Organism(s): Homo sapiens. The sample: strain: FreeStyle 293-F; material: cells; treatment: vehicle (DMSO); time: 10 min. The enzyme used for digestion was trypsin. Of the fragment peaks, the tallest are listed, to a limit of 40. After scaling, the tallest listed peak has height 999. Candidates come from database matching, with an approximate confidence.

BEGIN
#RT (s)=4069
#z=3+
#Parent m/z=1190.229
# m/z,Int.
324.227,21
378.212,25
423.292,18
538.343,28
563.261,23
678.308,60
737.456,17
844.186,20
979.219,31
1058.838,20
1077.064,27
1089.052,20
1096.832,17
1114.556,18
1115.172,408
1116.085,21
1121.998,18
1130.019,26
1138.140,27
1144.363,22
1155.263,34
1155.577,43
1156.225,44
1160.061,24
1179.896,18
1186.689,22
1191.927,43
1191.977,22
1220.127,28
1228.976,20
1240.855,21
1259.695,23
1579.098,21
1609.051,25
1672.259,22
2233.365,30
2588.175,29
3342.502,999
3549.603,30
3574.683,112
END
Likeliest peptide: LLPVGGSLEDEFDLELIEEDPSSEEGRQELSH [tentative]
Assigned peaks:
324.227,b3
423.292,b4
678.308,y12++
737.456,b8
2588.175,y22
3342.502,y30